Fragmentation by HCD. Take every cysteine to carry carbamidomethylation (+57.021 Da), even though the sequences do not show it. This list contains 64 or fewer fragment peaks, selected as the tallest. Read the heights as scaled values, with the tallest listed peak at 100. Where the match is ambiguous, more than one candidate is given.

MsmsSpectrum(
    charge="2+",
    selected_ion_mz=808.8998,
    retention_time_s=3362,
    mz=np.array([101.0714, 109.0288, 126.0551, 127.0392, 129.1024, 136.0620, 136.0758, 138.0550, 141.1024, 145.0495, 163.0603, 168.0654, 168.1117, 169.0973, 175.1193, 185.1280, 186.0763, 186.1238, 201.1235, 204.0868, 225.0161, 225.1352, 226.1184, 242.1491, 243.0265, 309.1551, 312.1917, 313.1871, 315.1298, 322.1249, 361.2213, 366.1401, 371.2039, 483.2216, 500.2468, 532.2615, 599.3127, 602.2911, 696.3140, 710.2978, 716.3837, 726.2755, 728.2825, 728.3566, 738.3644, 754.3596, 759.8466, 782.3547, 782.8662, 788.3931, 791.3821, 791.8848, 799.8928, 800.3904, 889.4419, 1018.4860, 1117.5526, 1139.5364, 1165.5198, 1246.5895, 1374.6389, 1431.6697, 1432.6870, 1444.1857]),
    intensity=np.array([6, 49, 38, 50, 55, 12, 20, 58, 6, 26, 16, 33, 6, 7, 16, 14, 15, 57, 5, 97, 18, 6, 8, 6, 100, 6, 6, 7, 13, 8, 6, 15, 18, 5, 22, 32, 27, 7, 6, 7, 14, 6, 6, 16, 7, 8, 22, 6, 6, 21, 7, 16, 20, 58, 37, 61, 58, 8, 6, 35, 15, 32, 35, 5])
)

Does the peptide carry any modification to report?
Nope.

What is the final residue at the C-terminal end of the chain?
Arginine, R.

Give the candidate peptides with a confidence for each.
1. GKGQEVETSVTYYR [almost certain, 99%]

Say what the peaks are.
175.1193 -> y_1 +R, 602.2911 -> y_4 +TYY, 788.3931 -> y_6 +SV, 889.4419 -> y_7 +T, 1018.4860 -> y_8 +E, 1117.5526 -> y_9 +V, 1246.5895 -> y_10 +E, 1374.6389 -> y_11 +Q, 1431.6697 -> y_12 +G, 186.1238 -> b_2 +GK, 371.2039 -> b_4 +GQ, 500.2468 -> b_5 +E, 599.3127 -> b_6 +V, 728.3566 -> b_7 +E, 168.1117 -> b_2-H2O, 169.0973 -> b_2-NH3, 225.1352 -> b_3-H2O, 226.1184 -> b_3-NH3, 483.2216 -> b_5-NH3, 799.8928 -> parent-H2O(2+), 800.3904 -> parent-NH3(2+), 315.1298 -> GQE internal, 101.0714 -> immonium Q, 136.0758 -> immonium Y

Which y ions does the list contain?
y1, y4, y6, y7, y8, y9, y10, y11 and y12.

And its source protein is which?
Cytochrome b5 type B (CYB5B, O43169), residues 15 to 28.